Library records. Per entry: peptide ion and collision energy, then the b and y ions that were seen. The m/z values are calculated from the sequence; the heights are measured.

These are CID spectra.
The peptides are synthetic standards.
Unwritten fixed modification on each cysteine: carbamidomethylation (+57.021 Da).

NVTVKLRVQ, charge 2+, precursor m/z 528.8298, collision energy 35
- Masse 422.27 Int. 100 [y7++]
- Masse 643.42 Int. 52 [y5]
- Masse 843.54 Int. 48 [y7]
- Masse 515.33 Int. 47 [y4]
- Masse 742.49 Int. 31 [y6]
- Masse 455.80 Int. 22 [b8++]
- Masse 214.12 Int. 18 [b2]
- Masse 402.25 Int. 18 [y3]
- Masse 471.81 Int. 15 [y8++]
- Masse 406.26 Int. 13 [b7++]
- Masse 910.58 Int. 9 [b8]
- Masse 315.17 Int. 8 [b3]
- Masse 322.22 Int. 7 [y5++]
- Masse 655.41 Int. 7 [b6]
- Masse 371.75 Int. 5 [y6++]
- Masse 414.23 Int. 4 [b4]
- Masse 811.51 Int. 4 [b7]
- Masse 246.14 Int. 3 [y2]
- Masse 542.33 Int. 1 [b5]

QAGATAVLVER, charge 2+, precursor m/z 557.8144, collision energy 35
- Masse 516.31 Int. 100 [y4]
- Masse 615.38 Int. 66 [y5]
- Masse 787.47 Int. 65 [y7]
- Masse 686.42 Int. 55 [y6]
- Masse 403.23 Int. 42 [y3]
- Masse 304.16 Int. 37 [y2]
- Masse 915.53 Int. 37 [y9]
- Masse 328.16 Int. 25 [b4]
- Masse 394.24 Int. 20 [y7++]
- Masse 500.25 Int. 18 [b6]
- Masse 429.21 Int. 8 [b5]
- Masse 458.27 Int. 7 [y9++]
- Masse 599.31 Int. 7 [b7]
- Masse 712.40 Int. 7 [b8]
- Masse 200.10 Int. 6 [b2]
- Masse 429.76 Int. 5 [y8++]
- Masse 493.79 Int. 5 [y10++]
- Masse 811.47 Int. 5 [b9]
- Masse 175.12 Int. 4 [y1]
- Masse 858.50 Int. 4 [y8]
- Masse 940.51 Int. 4 [b10]
- Masse 257.12 Int. 3 [b3]
- Masse 343.71 Int. 2 [y6++]
- Masse 986.56 Int. 2 [y10]

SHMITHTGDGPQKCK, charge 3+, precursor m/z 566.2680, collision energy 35
- Masse 736.85 Int. 100 [y13++]
- Masse 225.10 Int. 23 [b2]
- Masse 359.19 Int. 23 [y6++]
- Masse 671.33 Int. 18 [y12++]
- Masse 717.37 Int. 16 [y6]
- Masse 490.72 Int. 14 [b9++]
- Masse 614.79 Int. 12 [y11++]
- Masse 356.14 Int. 11 [b3]
- Masse 495.74 Int. 10 [y9++]
- Masse 980.43 Int. 7 [b9]
- Masse 404.69 Int. 4 [b7++]
- Masse 775.85 Int. 4 [b14++]
- Masse 889.42 Int. 4 [y8]
- Masse 307.14 Int. 3 [y2]
- Masse 469.22 Int. 3 [b4]
- Masse 695.83 Int. 3 [b13++]
- Masse 707.33 Int. 3 [b6]
- Masse 354.17 Int. 2 [b6++]
- Masse 435.24 Int. 2 [y3]
- Masse 519.23 Int. 2 [b10++]
- Masse 631.78 Int. 2 [b12++]
- Masse 660.35 Int. 2 [y5]
- Masse 990.47 Int. 2 [y9]
- Masse 178.57 Int. 1 [b3++]
- Masse 445.21 Int. 1 [y8++]
- Masse 832.40 Int. 1 [y7]

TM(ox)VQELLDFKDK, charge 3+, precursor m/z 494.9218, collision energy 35
- Masse 617.84 Int. 100 [y10++]
- Masse 476.22 Int. 47 [b4]
- Masse 611.31 Int. 24 [b10++]
- Masse 652.33 Int. 20 [y5]
- Masse 568.30 Int. 18 [y9++]
- Masse 605.26 Int. 16 [b5]
- Masse 537.30 Int. 11 [y4]
- Masse 691.36 Int. 10 [y11++]
- Masse 765.41 Int. 10 [y6]
- Masse 249.09 Int. 9 [b2]
- Masse 668.83 Int. 9 [b11++]
- Masse 718.34 Int. 9 [b6]
- Masse 383.21 Int. 8 [y6++]
- Masse 326.67 Int. 7 [y5++]
- Masse 262.14 Int. 6 [y2]
- Masse 269.16 Int. 6 [y4++]
- Masse 348.16 Int. 6 [b3]
- Masse 390.23 Int. 6 [y3]
- Masse 439.75 Int. 6 [y7++]
- Masse 504.27 Int. 5 [y8++]
- Masse 147.11 Int. 2 [y1]
- Masse 878.50 Int. 2 [y7]
- Masse 1007.54 Int. 2 [y8]
- Masse 831.43 Int. 1 [b7]
- Masse 946.46 Int. 1 [b8]

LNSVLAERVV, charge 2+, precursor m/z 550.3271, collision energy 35
- Masse 491.79 Int. 100 [b9++]
- Masse 686.42 Int. 92 [y6]
- Masse 573.34 Int. 77 [y5]
- Masse 442.25 Int. 57 [b8++]
- Masse 872.52 Int. 39 [y8]
- Masse 502.30 Int. 37 [y4]
- Masse 883.50 Int. 28 [b8]
- Masse 527.32 Int. 22 [b5]
- Masse 373.26 Int. 21 [y3]
- Masse 228.13 Int. 20 [b2]
- Masse 414.23 Int. 17 [b4]
- Masse 785.49 Int. 13 [y7]
- Masse 315.17 Int. 10 [b3]
- Masse 598.36 Int. 9 [b6]
- Masse 982.57 Int. 9 [b9]
- Masse 217.15 Int. 8 [y2]
- Masse 727.40 Int. 5 [b7]
- Masse 436.76 Int. 2 [y8++]
- Masse 493.79 Int. 2 [y9++]
- Masse 986.56 Int. 2 [y9]

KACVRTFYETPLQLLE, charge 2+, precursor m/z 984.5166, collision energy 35
- Masse 910.99 Int. 100 [b15++]
- Masse 854.45 Int. 44 [b14++]
- Masse 1256.61 Int. 25 [b10]
- Masse 797.91 Int. 23 [b13++]
- Masse 1155.56 Int. 23 [b9]
- Masse 712.42 Int. 13 [y6]
- Masse 813.47 Int. 9 [y7]
- Masse 1026.52 Int. 9 [b8]
- Masse 1466.75 Int. 9 [b12]
- Masse 863.46 Int. 7 [b7]
- Masse 733.88 Int. 5 [b12++]
- Masse 920.47 Int. 4 [y15++]
- Masse 615.34 Int. 3 [b5]
- Masse 1594.80 Int. 3 [b13]
- Masse 502.29 Int. 2 [y4]
- Masse 628.81 Int. 2 [b10++]
- Masse 716.39 Int. 2 [b6]
- Masse 755.40 Int. 2 [y12++]
- Masse 1105.58 Int. 2 [y9]
- Masse 1509.79 Int. 2 [y12]
- Masse 804.94 Int. 1 [y13++]
- Masse 942.51 Int. 1 [y8]

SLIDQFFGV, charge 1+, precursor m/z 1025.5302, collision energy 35
- Masse 908.45 Int. 100 [b8]
- Masse 851.43 Int. 72 [b7]
- Masse 704.36 Int. 46 [b6]
- Masse 825.41 Int. 11 [y7]
- Masse 557.29 Int. 10 [b5]
- Masse 712.33 Int. 10 [y6]
- Masse 597.30 Int. 8 [y5]
- Masse 429.23 Int. 6 [b4]
- Masse 469.24 Int. 4 [y4]
- Masse 314.21 Int. 1 [b3]

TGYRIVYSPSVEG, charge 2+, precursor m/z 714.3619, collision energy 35
- Masse 676.85 Int. 100 [b12++]
- Masse 853.46 Int. 83 [b7]
- Masse 940.49 Int. 70 [b8]
- Masse 575.27 Int. 50 [y6]
- Masse 488.24 Int. 45 [y5]
- Masse 690.39 Int. 34 [b6]
- Masse 1223.64 Int. 32 [b11]
- Masse 612.32 Int. 24 [b11++]
- Masse 738.33 Int. 14 [y7]
- Masse 553.80 Int. 13 [y10++]
- Masse 591.32 Int. 8 [b5]
- Masse 1124.57 Int. 8 [b10]
- Masse 478.24 Int. 6 [b4]
- Masse 562.79 Int. 4 [b10++]
- Masse 837.40 Int. 4 [y8]
- Masse 519.27 Int. 3 [b9++]
- Masse 950.48 Int. 3 [y9]
- Masse 1106.58 Int. 3 [y10]
- Masse 304.15 Int. 2 [y3]
- Masse 663.84 Int. 2 [y12++]
- Masse 470.75 Int. 1 [b8++]
- Masse 635.33 Int. 1 [y11++]

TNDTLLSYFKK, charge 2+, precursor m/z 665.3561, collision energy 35
- Masse 785.46 Int. 100 [y6]
- Masse 999.59 Int. 56 [y8]
- Masse 898.54 Int. 53 [y7]
- Masse 1114.61 Int. 52 [y9]
- Masse 672.37 Int. 46 [y5]
- Masse 585.34 Int. 31 [y4]
- Masse 614.83 Int. 29 [y10++]
- Masse 557.81 Int. 27 [y9++]
- Masse 331.12 Int. 25 [b3]
- Masse 545.26 Int. 18 [b5]
- Masse 422.28 Int. 16 [y3]
- Masse 432.17 Int. 13 [b4]
- Masse 216.10 Int. 11 [b2]
- Masse 500.30 Int. 11 [y8++]
- Masse 275.21 Int. 9 [y2]
- Masse 658.34 Int. 6 [b6]
- Masse 1055.50 Int. 6 [b9]
- Masse 745.37 Int. 3 [b7]
- Masse 908.44 Int. 3 [b8]
- Masse 1183.60 Int. 3 [b10]

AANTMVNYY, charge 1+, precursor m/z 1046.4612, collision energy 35
- Masse 865.39 Int. 100 [b8]
- Masse 588.28 Int. 18 [b6]
- Masse 702.32 Int. 12 [b7]
- Masse 489.21 Int. 7 [b5]
- Masse 558.26 Int. 3 [y4]
- Masse 689.30 Int. 3 [y5]
- Masse 790.34 Int. 3 [y6]
- Masse 904.39 Int. 3 [y7]

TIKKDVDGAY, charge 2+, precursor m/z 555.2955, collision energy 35
- Masse 464.76 Int. 100 [b9++]
- Masse 895.45 Int. 89 [y8]
- Masse 448.23 Int. 87 [y8++]
- Masse 800.45 Int. 55 [b7]
- Masse 182.08 Int. 51 [y1]
- Masse 928.51 Int. 42 [b9]
- Masse 767.36 Int. 37 [y7]
- Masse 685.42 Int. 30 [b6]
- Masse 586.36 Int. 28 [b5]
- Masse 215.14 Int. 26 [b2]
- Masse 524.24 Int. 20 [y5]
- Masse 425.17 Int. 14 [y4]
- Masse 400.73 Int. 13 [b7++]
- Masse 857.47 Int. 13 [b8]
- Masse 253.12 Int. 12 [y2]
- Masse 310.14 Int. 11 [y3]
- Masse 471.33 Int. 11 [b4]
- Masse 504.77 Int. 9 [y9++]
- Masse 343.23 Int. 8 [b3]
- Masse 429.24 Int. 5 [b8++]
- Masse 639.26 Int. 5 [y6]

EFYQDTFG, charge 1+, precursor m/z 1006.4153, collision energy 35
- Masse 931.38 Int. 100 [b7]
- Masse 784.31 Int. 33 [b6]
- Masse 683.27 Int. 12 [b5]
- Masse 730.30 Int. 12 [y6]
- Masse 567.24 Int. 7 [y5]
- Masse 568.24 Int. 6 [b4]
- Masse 439.18 Int. 4 [y4]
- Masse 440.18 Int. 1 [b3]
- Masse 877.37 Int. 1 [y7]

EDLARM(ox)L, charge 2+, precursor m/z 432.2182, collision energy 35
- Masse 732.33 Int. 100 [b6]
- Masse 366.67 Int. 60 [b6++]
- Masse 619.36 Int. 26 [y5]
- Masse 245.08 Int. 23 [b2]
- Masse 132.10 Int. 17 [y1]
- Masse 358.16 Int. 14 [b3]
- Masse 310.18 Int. 4 [y5++]
- Masse 734.39 Int. 2 [y6]